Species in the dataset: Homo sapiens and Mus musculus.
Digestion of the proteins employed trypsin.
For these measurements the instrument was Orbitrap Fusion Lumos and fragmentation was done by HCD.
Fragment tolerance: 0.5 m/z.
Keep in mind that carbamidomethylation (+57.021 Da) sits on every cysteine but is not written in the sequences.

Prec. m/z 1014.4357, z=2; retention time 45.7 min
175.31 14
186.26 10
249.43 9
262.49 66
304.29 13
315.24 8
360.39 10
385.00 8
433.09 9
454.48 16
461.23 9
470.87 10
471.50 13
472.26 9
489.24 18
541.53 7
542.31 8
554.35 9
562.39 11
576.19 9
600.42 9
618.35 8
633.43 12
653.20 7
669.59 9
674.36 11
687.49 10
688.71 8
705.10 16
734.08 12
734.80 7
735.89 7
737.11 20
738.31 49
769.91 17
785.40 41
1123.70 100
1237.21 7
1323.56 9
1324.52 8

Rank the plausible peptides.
{"SSGQESESIPEYTAEEER": 0.99}

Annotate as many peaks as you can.
* 304.29 = y2
* 433.09 = y3
* 562.39 = y4
* 633.43 = y5
* 1123.70 = y9
* 1323.56 = y11
* 360.39 = b4
* 489.24 = b5
* 576.19 = b6
* 471.50 = b5-H2O
* 687.49 = b7-H2O
* 461.23 = a5
* 175.31 = y1 or b2
* 1324.52 = y11 M+1

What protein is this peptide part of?
Protein prune homolog 2 (Prune2, Q52KR3, Mus musculus), residues 2843 to 2860.

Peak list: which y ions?
y2, y3, y4, y5, y9 and y11.

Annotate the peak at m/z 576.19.
Peak at m/z 576.19, assigned b6: the first 6 residues (SSGQES), charge 1+.

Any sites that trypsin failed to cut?
No, none.